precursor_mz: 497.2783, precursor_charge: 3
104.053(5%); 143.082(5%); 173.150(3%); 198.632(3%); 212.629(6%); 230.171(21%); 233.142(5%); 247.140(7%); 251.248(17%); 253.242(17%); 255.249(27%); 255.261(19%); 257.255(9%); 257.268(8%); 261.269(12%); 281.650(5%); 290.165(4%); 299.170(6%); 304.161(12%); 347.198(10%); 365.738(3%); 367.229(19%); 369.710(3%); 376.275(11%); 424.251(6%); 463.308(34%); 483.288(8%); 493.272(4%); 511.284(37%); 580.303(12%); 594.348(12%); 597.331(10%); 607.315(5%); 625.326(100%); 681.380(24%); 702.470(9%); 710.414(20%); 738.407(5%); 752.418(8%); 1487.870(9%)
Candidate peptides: {"(+229.16)-HGSNIASMSK(+229.16)": 0.99}
Modifications: a TMT 6/10/11-plex tag on the N-terminus and a TMT 6/10/11-plex tag on K10
Theoretical neutral mass: 1488.8124 Da
Mass error: +0.4 ppm
Cleavages seen: 9 of 9
Observed mass: 1488.813 Da
Order not shown by the fragments: none
Peak assignments: y1 376.275, y2 463.308, y3 594.348, y4 681.380, y5 752.418, b1 367.229, b2 424.251, b2^2+ 212.629, b3 511.284, b4 625.326, b5 738.407, b5^2+ 369.710, b3-H2O 493.272, b3-H2O^2+ 247.140, b4-H2O 607.315, b4-H2O^2+ 304.161, a3 483.288, a4 597.331, a5 710.414, int NIA 299.170, imm. M 104.053, intact tag 230.171

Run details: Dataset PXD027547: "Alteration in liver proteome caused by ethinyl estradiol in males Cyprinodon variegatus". The sample was taken from Cyprinodon variegatus. Experimental condition: run type: fraction series; material: liver; sex: male; TMT mix: 5 ethinyl estradiol 100 ng/L pools and 5 solvent control (DMSO) pools; time: 7 days exposure. Proteins were digested with trypsin. Acquisition was done on LTQ Orbitrap Elite.